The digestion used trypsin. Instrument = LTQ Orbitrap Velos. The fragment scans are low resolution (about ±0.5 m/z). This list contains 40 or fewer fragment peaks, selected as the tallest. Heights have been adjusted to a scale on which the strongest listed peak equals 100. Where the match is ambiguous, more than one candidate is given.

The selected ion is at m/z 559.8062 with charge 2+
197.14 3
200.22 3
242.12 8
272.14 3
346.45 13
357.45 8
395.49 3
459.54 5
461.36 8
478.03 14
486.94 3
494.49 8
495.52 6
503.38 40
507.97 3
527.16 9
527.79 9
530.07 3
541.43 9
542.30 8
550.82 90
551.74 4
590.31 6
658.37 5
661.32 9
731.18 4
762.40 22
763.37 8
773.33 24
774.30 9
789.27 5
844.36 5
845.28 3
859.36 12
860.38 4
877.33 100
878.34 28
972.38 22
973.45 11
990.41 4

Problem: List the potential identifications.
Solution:
#1 IKDTAEDAKK	0.99

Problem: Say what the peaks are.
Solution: 242.12 -> b2 | 461.36 -> y4 | 503.38 -> y9++ | 550.82 -> parent-H2O++ | 590.31 -> y5 | 658.37 -> b6 | 661.32 -> y6 | 762.40 -> y7 | 763.37 -> y7 M+1 | 773.33 -> b7 | 774.30 -> b7 M+1 | 844.36 -> b8 | 845.28 -> b8 M+1 | 859.36 -> y8-H2O | 877.33 -> y8 | 878.34 -> y8 M+1 | 972.38 -> b9 | 973.45 -> b9 M+1

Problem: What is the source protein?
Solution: Translation initiation factor IF-3 (BEMITA_LOCUS5882, A0A9P0F0J1), residues 63 to 72.